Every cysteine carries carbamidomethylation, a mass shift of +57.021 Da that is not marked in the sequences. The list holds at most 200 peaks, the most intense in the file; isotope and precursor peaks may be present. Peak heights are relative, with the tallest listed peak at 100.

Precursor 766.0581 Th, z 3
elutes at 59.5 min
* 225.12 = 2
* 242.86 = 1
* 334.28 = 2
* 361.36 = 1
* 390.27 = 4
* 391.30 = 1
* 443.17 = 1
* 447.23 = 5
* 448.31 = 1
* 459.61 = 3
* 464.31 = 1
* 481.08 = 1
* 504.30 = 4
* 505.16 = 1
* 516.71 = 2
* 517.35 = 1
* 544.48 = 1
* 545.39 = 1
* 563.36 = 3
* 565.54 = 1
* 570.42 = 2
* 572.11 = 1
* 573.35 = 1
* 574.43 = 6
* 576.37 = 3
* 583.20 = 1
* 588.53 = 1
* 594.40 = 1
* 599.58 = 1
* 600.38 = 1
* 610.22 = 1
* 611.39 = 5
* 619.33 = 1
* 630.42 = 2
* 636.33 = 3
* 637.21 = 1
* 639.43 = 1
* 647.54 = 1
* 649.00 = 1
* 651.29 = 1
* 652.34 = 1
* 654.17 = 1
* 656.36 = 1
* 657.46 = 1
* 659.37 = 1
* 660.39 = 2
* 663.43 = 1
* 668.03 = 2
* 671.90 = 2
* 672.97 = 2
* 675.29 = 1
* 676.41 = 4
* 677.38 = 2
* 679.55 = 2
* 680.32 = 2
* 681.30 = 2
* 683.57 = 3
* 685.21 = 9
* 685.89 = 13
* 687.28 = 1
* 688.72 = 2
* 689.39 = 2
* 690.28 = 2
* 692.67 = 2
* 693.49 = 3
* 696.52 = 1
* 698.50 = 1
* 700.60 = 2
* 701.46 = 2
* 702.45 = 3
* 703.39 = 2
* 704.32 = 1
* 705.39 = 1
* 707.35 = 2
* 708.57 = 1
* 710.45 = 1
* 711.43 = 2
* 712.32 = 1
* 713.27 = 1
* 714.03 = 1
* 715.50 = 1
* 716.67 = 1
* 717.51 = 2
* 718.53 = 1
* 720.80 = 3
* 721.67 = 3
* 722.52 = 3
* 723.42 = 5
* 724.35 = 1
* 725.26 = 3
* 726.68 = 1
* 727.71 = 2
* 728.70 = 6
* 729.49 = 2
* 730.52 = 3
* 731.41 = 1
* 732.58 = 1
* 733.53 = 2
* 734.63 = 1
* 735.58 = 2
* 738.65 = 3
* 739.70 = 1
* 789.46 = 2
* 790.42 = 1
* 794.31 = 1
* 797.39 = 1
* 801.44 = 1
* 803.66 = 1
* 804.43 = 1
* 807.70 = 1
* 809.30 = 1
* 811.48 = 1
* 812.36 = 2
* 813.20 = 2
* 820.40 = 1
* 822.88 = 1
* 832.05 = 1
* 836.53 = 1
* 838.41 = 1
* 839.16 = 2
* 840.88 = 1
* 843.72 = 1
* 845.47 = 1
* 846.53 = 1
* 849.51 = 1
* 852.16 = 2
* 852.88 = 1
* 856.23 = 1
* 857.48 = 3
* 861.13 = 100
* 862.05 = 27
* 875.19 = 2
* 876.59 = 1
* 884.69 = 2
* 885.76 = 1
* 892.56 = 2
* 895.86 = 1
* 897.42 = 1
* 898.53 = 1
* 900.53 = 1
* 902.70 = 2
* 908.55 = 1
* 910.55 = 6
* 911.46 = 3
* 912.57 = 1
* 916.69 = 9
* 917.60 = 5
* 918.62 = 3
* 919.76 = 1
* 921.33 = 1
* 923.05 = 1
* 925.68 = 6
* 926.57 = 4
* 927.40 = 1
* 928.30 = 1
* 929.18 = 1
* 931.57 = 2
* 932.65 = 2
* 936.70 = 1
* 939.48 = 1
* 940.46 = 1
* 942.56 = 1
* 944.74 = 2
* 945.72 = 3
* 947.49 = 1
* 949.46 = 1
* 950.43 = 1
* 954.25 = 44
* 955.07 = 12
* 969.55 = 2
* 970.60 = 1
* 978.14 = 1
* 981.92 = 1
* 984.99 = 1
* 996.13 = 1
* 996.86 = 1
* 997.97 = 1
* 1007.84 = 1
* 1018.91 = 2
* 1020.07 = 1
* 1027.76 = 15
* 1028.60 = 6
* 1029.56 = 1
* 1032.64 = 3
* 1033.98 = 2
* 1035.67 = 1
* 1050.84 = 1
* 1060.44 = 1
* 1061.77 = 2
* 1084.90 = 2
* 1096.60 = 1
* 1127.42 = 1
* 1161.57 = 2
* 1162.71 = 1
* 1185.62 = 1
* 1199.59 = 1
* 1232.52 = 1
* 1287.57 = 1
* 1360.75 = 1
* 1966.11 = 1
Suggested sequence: [Acetyl]-SIFGEPLPHEDDTATSLIRR (99%)
Chemical formula: C100H158N28O34
Theoretical neutral mass: 2295.1495 Da
Error: +1.3 ppm
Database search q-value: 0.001
Species: Trypanosoma cruzi
Neutral mass: 2295.152 Da
Peak assignments: {"390.27": "b3", "391.30": "b3 isotope", "447.23": "b4", "448.31": "b4 isotope", "459.61": "y8 2+", "576.37": "b5", "685.21": "y18 3+", "812.36": "y14 2+", "852.16": "y15-H2O 2+", "861.13": "y15 2+", "916.69": "y16-H2O 2+", "925.68": "y16 2+", "954.25": "y17 2+", "1027.76": "y18 2+", "1032.64": "y9"}

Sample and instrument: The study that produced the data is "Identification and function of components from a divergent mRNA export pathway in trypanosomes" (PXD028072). The sample originates from Trypanosoma cruzi Dm28c. The protease here was trypsin. For these measurements the instrument was LTQ Orbitrap XL ETD. Fragment masses are of low resolution, good to about 0.5 m/z.